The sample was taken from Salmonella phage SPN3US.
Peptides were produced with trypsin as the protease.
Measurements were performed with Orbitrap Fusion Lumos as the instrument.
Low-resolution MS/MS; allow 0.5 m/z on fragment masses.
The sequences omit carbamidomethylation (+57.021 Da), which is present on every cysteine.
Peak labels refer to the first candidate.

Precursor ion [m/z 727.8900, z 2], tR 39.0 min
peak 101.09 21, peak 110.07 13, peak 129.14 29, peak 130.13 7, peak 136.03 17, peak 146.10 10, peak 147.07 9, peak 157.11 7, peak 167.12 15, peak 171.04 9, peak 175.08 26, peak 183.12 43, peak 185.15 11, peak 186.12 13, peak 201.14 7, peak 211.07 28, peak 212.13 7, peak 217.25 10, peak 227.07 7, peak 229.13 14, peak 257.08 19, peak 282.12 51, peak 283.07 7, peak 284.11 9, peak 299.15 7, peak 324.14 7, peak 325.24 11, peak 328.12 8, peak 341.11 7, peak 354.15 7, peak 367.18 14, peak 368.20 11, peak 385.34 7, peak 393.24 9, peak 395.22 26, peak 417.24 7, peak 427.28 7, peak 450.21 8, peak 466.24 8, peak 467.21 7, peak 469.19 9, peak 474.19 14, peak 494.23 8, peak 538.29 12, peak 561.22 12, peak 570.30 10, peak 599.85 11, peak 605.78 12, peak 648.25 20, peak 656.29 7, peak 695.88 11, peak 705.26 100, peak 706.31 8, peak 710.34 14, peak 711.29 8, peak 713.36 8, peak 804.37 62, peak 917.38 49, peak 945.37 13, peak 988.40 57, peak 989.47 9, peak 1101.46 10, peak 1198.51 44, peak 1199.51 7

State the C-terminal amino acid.
Arginine (R).

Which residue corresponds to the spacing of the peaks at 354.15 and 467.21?
Gap: 113.06 | Match: leucine or isoleucine (L/I) | Residue mass: 113.08

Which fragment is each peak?
101.09 (a2); 129.14 (b2); 157.11 (y1-H2O); 175.08 (y1); 229.13 (a3); 257.08 (b3); 354.15 (b4); 417.24 (y4); 450.21 (b5-NH3); 467.21 (b5); 474.19 (y5); 538.29 (b6); 561.22 (y6); 599.85 (y13 2+); 648.25 (y7); 705.26 (y8); 706.31 (y8 isotope); 804.37 (y9); 917.38 (y10); 988.40 (y11); 989.47 (y11 isotope); 1101.46 (y12); 1198.51 (y13); 1199.51 (y13 isotope)

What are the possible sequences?
AGQPIALVGSSGGQGR
Assignment confidence: 99%
Could also be: none found

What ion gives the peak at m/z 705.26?
m/z 705.26 is labelled y8, which refers to the last 8 residues (GSSGGQGR), charge 1+.